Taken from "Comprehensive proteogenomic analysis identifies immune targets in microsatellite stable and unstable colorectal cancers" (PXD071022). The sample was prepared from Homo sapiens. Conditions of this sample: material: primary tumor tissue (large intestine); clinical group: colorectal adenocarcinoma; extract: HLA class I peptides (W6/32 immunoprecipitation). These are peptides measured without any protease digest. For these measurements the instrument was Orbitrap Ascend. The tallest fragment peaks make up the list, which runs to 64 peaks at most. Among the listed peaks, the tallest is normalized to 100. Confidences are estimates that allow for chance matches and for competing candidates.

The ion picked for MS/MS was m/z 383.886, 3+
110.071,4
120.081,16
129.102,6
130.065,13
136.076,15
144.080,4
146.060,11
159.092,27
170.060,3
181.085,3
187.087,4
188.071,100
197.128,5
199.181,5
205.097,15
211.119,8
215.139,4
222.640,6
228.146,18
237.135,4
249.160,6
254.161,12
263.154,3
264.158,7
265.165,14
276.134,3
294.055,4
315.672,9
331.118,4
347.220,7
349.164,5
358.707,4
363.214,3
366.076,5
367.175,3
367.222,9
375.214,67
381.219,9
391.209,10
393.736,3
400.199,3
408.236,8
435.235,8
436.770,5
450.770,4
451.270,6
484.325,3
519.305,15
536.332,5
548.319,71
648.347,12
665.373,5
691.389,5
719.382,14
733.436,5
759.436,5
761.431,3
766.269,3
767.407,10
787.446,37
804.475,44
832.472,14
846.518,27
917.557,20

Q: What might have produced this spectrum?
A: RYAKELLAW - near certain

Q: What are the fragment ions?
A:
136.08  Imm-Y
159.09  Imm-W
187.09  y1-H2O
205.10  y1
276.13  y2
315.67  b5-H2O++
363.21  a3
381.22  b6++
391.21  b3
519.31  b4
648.35  b5
733.44  a6
759.44  y6
761.43  b6